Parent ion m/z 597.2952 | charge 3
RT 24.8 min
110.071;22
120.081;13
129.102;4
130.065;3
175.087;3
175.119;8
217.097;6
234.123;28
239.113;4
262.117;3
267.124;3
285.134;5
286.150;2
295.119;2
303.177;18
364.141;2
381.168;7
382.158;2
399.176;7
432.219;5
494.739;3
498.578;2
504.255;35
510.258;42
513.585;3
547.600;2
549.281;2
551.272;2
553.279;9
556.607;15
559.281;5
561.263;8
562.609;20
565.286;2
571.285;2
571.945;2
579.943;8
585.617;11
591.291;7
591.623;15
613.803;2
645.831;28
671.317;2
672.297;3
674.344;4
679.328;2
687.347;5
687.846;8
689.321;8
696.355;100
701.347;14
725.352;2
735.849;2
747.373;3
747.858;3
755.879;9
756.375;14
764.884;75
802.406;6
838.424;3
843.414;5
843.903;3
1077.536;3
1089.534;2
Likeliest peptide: NFHTGRFQLQEEQR [99%]
Modifications: none; Monoisotopic mass: 1788.8656 Da; Intensity explained: 72%; Observed mass: 1788.864 Da; Residues whose order the peaks leave open: G5-R6, F7-Q8
Fragment annotation: y11^2+ (696.355) | y12^2+ (764.884) | y12^3+ (510.258) | a2 (234.123) | y10^2+ (645.831) | H immonium (110.071) | y2 (303.177) | p-NH3^3+ (591.623) | y12-NH3^2+ (756.375) | F immonium (120.081) | y12-H2O^2+ (755.879) | y1 (175.119) | y4 (561.263) | y11-NH3^2+ (687.846) | y5 (689.321) | b3-H2O (381.168) | b3 (399.176) | p-H2O^3+ (591.291) | y6 (802.406) | y13^3+ (559.281) | int. FH (285.134) | y11-H2O^2+ (687.347) | y3 (432.219) | int. HT (239.113) | b2 (262.117) | y5-NH3 (672.297) | b8^2+ (494.739) | y8 (1077.536) | y13^2+ (838.424) | y5-H2O (671.317) | y2-NH3 (286.150) | b12-NH3^2+ (735.849)

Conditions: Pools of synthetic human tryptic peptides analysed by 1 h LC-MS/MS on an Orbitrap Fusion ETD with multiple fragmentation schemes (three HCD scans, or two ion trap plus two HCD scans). Sample details: run type: standard. Which fragmentation method? HCD. The peptides are synthetic standards.